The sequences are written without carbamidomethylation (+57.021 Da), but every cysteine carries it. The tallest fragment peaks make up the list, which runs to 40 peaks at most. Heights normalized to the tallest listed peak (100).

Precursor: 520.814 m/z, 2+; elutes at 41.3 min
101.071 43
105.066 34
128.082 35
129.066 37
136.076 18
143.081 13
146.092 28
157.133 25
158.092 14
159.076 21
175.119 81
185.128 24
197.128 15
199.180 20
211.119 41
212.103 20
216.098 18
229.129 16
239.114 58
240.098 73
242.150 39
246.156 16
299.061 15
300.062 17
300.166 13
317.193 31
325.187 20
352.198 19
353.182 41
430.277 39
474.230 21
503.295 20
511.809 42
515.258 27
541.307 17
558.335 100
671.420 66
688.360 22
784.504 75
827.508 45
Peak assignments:
- 175.119: y1 +R
- 246.156: y2 +A
- 317.193: y3 +A
- 430.277: y4 +L
- 558.335: y5 +Q
- 671.420: y6 +I
- 784.504: y7 +L
- 158.092: y1-NH3
- 300.166: y3-NH3
- 541.307: y5-NH3
- 239.114: b2-H2O
- 240.098: b2-NH3
- 352.198: b3-H2O
- 353.182: b3-NH3
- 101.071: a1
- 229.129: a2
- 511.809: parent-H2O^2
- 143.081: internal-AA
- 157.133: internal-LA-CO
- 185.128: internal-LA
- 242.150: internal-QL
Rank 1: QQLIQLAAR
P(correct): 0.99
Elemental formula: C45H81N15O13 | Calculated monoisotopic mass: 1039.6138 Da | Explained intensity: 64% | Bond coverage: 7 of 8 | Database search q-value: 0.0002 | Stretches of unproven order: none

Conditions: Species of origin: Synechococcus elongatus PCC 7942 = FACHB-805. The sample: strain: PCC 7942; material: isolated thylakoid membranes; genotype: wild type; medium: BG11; treatment: growth light (40 µmol photons m-2 s-1); time: 14 days. The proteins had been digested by trypsin. Mass spectrometer: Q Exactive.